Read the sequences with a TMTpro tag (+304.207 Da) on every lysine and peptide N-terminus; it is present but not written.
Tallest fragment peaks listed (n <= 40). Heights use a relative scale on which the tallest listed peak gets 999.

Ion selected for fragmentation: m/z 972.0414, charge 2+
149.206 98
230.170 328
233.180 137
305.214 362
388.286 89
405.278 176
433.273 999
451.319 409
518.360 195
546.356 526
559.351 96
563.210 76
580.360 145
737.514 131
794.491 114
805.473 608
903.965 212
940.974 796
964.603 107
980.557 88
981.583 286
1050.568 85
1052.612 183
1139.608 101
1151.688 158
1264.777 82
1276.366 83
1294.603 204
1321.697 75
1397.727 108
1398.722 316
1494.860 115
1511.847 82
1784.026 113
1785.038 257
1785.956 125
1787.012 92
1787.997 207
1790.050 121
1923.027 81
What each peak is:
ion	m/z
y1	451.319
y2	580.360
y4	805.473
y7	1050.568
y10	1397.727
b1	433.273
b2	546.356
a1	405.278
a2	518.360
whole tag	305.214
Best hit: QLPSYSGTPQEK 99%
Modified residues: only the fixed ones; Error: +1.3 ppm; Bond coverage: 6 of 11; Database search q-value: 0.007; From protein: Maestro heat-like repeat-containing protein family member 1 (Mroh1, E0CZ22); Position in protein: 633-644; Protein's organism: Mus musculus; Order not shown by the fragments: P3-Y5, S6-T8, P9-Q10

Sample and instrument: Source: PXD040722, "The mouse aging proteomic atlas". The sample was obtained from Mus musculus. Recorded for this sample: strain: C57BL/6J; genotype: wild type; mixed in run: ages 6, 15, 24 and 30 months. Digested with trypsin. Spectra were acquired on Orbitrap Fusion Lumos.